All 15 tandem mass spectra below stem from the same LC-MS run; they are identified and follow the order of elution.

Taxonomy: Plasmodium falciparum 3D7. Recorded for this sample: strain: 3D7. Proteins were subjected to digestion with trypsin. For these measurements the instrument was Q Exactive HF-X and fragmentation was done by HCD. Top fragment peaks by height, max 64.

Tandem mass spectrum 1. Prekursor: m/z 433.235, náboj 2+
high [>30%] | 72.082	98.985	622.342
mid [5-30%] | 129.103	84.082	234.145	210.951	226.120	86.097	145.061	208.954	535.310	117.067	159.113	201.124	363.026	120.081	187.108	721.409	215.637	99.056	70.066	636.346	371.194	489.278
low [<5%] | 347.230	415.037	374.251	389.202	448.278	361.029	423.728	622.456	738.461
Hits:
* GSVSSTISK (0.99)
Fragment ions:
72.082,immonium V
84.082,immonium K-17
86.097,immonium L/I
117.067,a2
129.103,y1-18
145.061,b2
159.113,int. SV-28
187.108,int. SV
201.124,int. IS
215.637,y4-18^2
226.120,b3-18
234.145,y2
347.230,y3
389.202,int. SSTI
448.278,y4
535.310,y5
622.342,y6
721.409,y7

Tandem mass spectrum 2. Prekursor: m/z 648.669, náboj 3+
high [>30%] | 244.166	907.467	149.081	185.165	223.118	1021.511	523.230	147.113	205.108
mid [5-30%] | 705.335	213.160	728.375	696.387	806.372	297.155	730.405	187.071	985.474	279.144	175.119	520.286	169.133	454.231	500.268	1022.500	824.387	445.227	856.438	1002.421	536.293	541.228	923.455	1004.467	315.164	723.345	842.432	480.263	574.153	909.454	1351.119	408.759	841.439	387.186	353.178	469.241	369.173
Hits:
* KEELLDAGETQGDKSVPK (0.90)
Fragment ions:
147.113,y1
244.166,y2
369.173,b3-18
387.186,b3
480.263,y9^2
500.268,b4
728.375,b6
730.405,y7
841.439,y8-17
856.438,b8
985.474,b9

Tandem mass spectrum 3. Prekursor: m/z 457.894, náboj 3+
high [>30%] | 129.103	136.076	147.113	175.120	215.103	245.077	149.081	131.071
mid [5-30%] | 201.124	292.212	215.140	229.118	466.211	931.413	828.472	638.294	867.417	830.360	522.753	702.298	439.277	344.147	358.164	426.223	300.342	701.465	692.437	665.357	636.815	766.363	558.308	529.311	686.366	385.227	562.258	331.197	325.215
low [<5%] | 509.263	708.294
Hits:
* VDILTQEM[+15.9949]HNR (0.99)
Fragment ions:
175.120,y1
215.103,b2
426.223,y3
466.211,y7^2
509.263,y4-64
522.753,y8^2
636.815,y10^2
702.298,y5
766.363,y6-64
830.360,y6
867.417,y7-64
931.413,y7

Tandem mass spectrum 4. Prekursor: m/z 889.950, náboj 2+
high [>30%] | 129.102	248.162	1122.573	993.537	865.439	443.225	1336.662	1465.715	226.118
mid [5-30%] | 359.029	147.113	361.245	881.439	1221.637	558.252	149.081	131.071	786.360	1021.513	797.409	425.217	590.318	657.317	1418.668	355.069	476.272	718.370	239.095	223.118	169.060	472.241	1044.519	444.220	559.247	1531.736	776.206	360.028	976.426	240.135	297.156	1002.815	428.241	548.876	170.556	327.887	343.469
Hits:
* ANKEDVEKFQNDLTK (0.99)
Fragment ions:
129.102,y1-18
147.113,y1
169.060,b2-17
248.162,y2
297.156,b3-17
361.245,y3
425.217,b4-18
443.225,b4
472.241,int. KEDV
476.272,y4
558.252,b5
590.318,y5
657.317,b6
718.370,y6
786.360,b7
797.409,y13^2
865.439,y7
881.439,prec-17^2
993.537,y8
1122.573,y9
1221.637,y10
1336.662,y11
1418.668,b12
1465.715,y12
1531.736,b13

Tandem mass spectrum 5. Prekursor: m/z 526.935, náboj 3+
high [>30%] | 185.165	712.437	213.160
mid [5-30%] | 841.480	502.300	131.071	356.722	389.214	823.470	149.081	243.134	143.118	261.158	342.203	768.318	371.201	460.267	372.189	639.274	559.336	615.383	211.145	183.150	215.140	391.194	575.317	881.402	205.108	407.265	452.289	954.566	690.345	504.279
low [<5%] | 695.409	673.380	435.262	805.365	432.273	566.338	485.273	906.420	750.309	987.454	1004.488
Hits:
* RFGVVNTDDALESR (0.90)
Fragment ions:
391.194,y3
432.273,a4
460.267,b4
504.279,y4
559.336,b5
575.317,y5
673.380,b6
690.345,y6
805.365,y7
906.420,y8
987.454,b9-17
1004.488,b9
Apparently also in the isolation window: VLEPIIQNK/2 at m/z 527.32, with b2 213.160, y2 261.158, b3 342.203, y3 389.214, y4 502.300, y5 615.383, y6 712.437, y7 841.480, y8 954.566

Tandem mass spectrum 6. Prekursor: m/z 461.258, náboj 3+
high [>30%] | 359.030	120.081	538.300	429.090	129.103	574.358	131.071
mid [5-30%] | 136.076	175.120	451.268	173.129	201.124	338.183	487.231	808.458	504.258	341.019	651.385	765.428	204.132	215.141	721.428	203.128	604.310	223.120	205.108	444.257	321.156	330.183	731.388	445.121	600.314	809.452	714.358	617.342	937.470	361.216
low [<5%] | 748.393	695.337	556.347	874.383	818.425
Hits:
* KFNNLNISLYR (0.99)
Fragment ions:
120.081,immonium F
136.076,immonium Y
173.129,int. IS-28
175.120,y1
201.124,int. IS
321.156,y2-17
338.183,y2
451.268,y3
487.231,b4-17
504.258,b4
538.300,y4
600.314,b5-17
617.342,b5
651.385,y5
714.358,b6-17
731.388,b6
765.428,y6

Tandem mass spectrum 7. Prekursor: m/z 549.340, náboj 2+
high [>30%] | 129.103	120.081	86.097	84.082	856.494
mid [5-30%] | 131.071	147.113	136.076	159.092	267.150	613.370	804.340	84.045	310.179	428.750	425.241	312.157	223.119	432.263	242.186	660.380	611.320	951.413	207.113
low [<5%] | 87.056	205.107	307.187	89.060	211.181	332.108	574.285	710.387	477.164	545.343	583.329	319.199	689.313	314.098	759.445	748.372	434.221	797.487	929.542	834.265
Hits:
* KIPVDIWVK (0.99)
Fragment ions:
84.082,immonium K-17
86.097,immonium L/I
129.103,y1-18
147.113,y1
159.092,immonium W
242.186,b2
312.157,int. PVD
425.241,int. IPVD
428.750,y7^2
432.263,y3
545.343,y4
611.320,int. PVDIW
660.380,y5
710.387,int. PVDIWV
759.445,y6
856.494,y7

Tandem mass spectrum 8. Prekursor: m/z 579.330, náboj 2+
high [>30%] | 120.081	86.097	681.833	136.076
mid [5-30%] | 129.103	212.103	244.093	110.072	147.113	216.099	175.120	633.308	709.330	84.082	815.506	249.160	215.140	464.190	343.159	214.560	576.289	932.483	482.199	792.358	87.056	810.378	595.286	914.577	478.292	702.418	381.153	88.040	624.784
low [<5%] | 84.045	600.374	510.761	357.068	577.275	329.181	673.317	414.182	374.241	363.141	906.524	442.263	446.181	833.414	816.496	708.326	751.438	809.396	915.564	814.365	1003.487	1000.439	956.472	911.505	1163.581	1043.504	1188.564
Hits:
* NEVLTNLLNK (0.98)
Fragment ions:
84.045,immonium E-18
84.082,immonium K-17
86.097,immonium L/I
87.056,a1
129.103,y1-18
147.113,y1
216.099,a2
244.093,b2
329.181,int. LTN
343.159,b3
374.241,y3
702.418,y6
815.506,y7
914.577,y8

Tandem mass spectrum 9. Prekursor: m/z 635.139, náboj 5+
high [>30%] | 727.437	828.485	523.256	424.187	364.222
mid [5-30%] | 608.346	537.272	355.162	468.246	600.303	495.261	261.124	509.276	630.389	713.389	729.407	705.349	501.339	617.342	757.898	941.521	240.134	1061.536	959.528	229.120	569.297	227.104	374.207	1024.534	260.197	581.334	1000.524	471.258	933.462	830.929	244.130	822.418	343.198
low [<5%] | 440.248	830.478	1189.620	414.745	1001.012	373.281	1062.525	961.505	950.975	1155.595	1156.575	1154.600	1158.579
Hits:
* IDKNEIGYQKPLDEKEVNVMTPEQILK (0.99)
Fragment ions:
227.104,int. PE
229.120,b2
244.130,int. DK
260.197,y2
355.162,int. PEQ
364.222,y6^2
373.281,y3
414.745,y7^2
468.246,int. PEQI
471.258,b4
501.339,y4
581.334,int. PEQIL
600.303,b5
630.389,y5
713.389,b6
727.437,y6
757.898,b13^2
822.418,b14^2
828.485,y7
933.462,b8
941.521,y8-18
950.975,b16^2
959.528,y8
1000.524,b17^2
1061.536,b9
1155.595,y10-17
1189.620,b10

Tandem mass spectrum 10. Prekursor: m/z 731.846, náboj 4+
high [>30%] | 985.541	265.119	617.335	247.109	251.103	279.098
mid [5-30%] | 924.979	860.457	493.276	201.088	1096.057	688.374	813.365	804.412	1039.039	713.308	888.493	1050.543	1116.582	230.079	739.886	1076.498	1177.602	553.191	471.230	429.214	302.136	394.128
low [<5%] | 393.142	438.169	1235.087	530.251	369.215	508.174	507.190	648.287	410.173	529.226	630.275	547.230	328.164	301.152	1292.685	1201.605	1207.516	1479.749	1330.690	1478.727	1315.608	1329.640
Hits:
* EYYDYDNLELQWNKPNRYEIMK (0.90)
Fragment ions:
265.119,a2
393.142,int. YDN
394.128,int. DYD
438.169,b3-18
553.191,b4-18
739.886,y11^2
860.457,y13^2
924.979,y14^2
1050.543,y8
1096.057,y17^2
1292.685,y10
1315.608,b20-17^2

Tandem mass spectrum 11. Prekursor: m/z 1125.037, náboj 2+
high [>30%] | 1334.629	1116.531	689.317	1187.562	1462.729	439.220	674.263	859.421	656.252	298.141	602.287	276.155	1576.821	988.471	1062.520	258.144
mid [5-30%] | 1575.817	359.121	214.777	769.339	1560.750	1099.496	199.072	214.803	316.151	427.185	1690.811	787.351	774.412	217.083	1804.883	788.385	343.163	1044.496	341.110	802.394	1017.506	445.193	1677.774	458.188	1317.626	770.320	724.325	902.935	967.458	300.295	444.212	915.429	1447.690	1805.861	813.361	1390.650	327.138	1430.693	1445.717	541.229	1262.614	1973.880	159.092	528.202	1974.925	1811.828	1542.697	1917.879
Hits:
* ESVENDIKFAQEGISYYEK (0.99)
Fragment ions:
199.072,b2-18
217.083,b2
258.144,y2-18
276.155,y2
298.141,b3-18
316.151,b3
327.138,int. YY
341.110,int. END-18
343.163,int. VEN
359.121,int. END
427.185,b4-18
439.220,y3
445.193,b4
458.188,int. VEND
541.229,b5-18
602.287,y4
656.252,b6-18
674.263,b6
689.317,y5
724.325,b13^2
769.339,b7-18
770.320,b7-17
787.351,b7
802.394,y6
859.421,y7
902.935,y15^2
915.429,b8
967.458,y16^2
988.471,y8
1044.496,b9-18
1062.520,b9
1099.496,y9-17
1116.531,y9
1187.562,y10
1334.629,y11
1390.650,b12
1445.717,y12-17
1447.690,b13
1462.729,y12
1560.750,b14
1575.817,y13
1576.821,y13 isotope
1690.811,y14
1804.883,y15
1973.880,b17

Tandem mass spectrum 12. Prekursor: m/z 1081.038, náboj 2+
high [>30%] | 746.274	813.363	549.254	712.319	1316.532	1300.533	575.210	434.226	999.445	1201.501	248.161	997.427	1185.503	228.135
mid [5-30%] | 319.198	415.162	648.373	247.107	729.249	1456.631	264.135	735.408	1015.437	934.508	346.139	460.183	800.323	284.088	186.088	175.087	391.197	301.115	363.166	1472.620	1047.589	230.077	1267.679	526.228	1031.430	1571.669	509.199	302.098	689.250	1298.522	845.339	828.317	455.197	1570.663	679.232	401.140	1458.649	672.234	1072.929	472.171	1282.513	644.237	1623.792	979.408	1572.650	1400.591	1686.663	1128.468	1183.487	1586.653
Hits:
* INYFNQNGYLAQSPQLYK (0.90)
Fragment ions:
228.135,b2
391.197,b3
648.373,y5
735.408,y6
934.508,y8
1047.589,y9
1267.679,y11
1623.792,y14

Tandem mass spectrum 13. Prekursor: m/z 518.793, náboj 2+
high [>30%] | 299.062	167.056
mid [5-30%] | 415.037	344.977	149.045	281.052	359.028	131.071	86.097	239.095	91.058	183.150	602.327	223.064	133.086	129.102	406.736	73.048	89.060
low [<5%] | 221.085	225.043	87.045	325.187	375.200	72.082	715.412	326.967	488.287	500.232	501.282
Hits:
* [-17.0265]-QLPLNINNK (0.90)
Fragment ions:
86.097,immonium L/I
129.102,y1-18
375.200,y3
406.736,y7^2
488.287,y4
602.327,y5
715.412,y6

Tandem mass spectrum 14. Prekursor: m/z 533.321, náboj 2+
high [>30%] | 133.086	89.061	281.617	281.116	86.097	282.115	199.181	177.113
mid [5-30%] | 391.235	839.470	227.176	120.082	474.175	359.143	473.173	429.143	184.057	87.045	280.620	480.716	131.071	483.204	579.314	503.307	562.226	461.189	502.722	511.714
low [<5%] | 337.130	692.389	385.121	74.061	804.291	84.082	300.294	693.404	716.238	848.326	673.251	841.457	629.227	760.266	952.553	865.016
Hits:
* IIFISTPFK (0.99)
Fragment ions:
74.061,immonium T
84.082,immonium K-17
86.097,immonium L/I
120.082,immonium F
199.181,a2
227.176,b2
391.235,y3
579.314,y5
839.470,y7
952.553,y8

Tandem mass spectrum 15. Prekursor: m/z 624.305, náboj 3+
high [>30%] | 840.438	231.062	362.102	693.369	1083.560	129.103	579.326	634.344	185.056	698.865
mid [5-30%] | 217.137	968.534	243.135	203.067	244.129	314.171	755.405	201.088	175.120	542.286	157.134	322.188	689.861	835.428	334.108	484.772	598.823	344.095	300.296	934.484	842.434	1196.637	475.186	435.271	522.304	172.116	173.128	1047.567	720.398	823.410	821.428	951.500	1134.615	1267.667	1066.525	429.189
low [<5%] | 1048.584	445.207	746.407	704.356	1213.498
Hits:
* DDMLEAIDKFNGSIFR (0.99)
Fragment ions:
175.120,y1
201.088,int. EA
203.067,a2
231.062,b2
243.135,int. LE
244.129,int. DK
314.171,int. LEA
322.188,y2
334.108,a3
344.095,b3-18
362.102,b3
435.271,y3
475.186,b4
484.772,y8^2
522.304,y4
542.286,y9^2
579.326,y5
598.823,y10^2
634.344,y11^2
689.861,y12-18^2
693.369,y6
698.865,y12^2
746.407,y13-18^2
755.405,y13^2
823.410,y7-17
840.438,y7
951.500,y8-17
968.534,y8
1066.525,y9-17
1083.560,y9
1196.637,y10